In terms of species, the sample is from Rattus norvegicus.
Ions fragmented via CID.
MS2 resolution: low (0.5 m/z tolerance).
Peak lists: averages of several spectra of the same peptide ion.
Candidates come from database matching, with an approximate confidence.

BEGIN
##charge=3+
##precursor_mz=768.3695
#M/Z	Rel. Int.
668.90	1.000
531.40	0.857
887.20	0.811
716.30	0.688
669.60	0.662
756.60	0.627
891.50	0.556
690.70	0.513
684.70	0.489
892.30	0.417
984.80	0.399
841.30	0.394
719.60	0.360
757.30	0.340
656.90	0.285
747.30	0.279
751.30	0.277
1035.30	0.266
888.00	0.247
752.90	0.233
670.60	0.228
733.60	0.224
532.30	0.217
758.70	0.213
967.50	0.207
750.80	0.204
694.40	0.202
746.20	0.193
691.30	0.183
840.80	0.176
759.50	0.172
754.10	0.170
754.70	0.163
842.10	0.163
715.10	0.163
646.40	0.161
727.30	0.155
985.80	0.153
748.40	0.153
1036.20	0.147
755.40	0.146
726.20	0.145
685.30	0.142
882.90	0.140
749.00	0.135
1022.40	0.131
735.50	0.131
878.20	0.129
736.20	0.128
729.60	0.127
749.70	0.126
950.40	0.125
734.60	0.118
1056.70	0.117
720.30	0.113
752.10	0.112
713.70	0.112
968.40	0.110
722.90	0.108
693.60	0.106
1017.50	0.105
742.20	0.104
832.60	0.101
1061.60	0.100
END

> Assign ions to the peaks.
ion	m/z
y5	531.40
y6	646.40
y9	1017.50
y11(2+)	668.90
y12(2+)	733.60
y14(2+)	841.30
y15(2+)	891.50
y16(2+)	984.80
y17(2+)	1035.30
y17(3+)	690.70
y18(3+)	719.60
b6	751.30
b8	967.50
b14(2+)	887.20
y5 13C	532.30
b8 13C	968.40

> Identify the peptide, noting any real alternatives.
1. FSTWTKSEYRELEDGGLER (firm, 99%)

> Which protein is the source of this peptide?
Epoxide hydrolase 1 (Ephx1, P07687), residues 329 to 347.